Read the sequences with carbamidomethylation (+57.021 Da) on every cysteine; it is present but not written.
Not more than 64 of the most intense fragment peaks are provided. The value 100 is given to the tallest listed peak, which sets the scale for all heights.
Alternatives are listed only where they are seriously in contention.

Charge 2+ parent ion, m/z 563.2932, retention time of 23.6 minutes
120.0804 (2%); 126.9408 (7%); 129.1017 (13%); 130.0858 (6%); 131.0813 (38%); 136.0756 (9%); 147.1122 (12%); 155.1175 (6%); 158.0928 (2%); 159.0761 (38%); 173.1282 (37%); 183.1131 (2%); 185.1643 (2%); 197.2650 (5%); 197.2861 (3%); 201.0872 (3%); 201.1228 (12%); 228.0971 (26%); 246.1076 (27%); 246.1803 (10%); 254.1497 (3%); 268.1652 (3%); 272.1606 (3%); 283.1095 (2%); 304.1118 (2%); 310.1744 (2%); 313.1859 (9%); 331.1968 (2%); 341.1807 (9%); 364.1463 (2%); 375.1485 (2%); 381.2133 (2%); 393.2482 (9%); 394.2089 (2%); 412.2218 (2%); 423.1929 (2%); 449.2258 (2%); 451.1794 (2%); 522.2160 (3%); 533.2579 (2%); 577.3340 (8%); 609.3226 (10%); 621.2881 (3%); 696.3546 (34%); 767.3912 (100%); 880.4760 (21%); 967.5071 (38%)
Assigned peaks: 767.3912 is y7+, 967.5071 is y9+, 131.0813 is a2+, 159.0761 is b2+, 173.1282 is internal SI-CO, 696.3546 is y6+, 246.1076 is b3+, 228.0971 is b3-H2O+, 880.4760 is y8+, 129.1017 is y1-H2O+, 201.1228 is internal SI, 147.1122 is y1+, 609.3226 is y5+, 246.1803 is y2+, 341.1807 is b4-H2O+, 393.2482 is y3+, 130.0858 is y1-NH3+, 254.1497 is internal ASI-H2O, 272.1606 is internal ASI, 364.1463 is internal SEF, 183.1131 is internal SI-H2O, 304.1118 is internal SSE, 451.1794 is internal SSEF, 120.0804 is immonium F, 375.1485 is internal ASSE, 412.2218 is b5-H2O+
Candidates, best first: {"SASIASSEFVK": "almost certain"}
Neutral mass: 1124.572 Da

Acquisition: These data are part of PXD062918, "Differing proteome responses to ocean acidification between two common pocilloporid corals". Taxonomy: Stylophora pistillata. Recorded for this sample: material: whole body tissue; treatment: seawater pCO2 ~940 ppm; time: 62 days; medium: seawater at 28 C; method: Q Exactive HF, label-free. Proteolytic enzyme: trypsin. The experiment used HCD for fragmentation.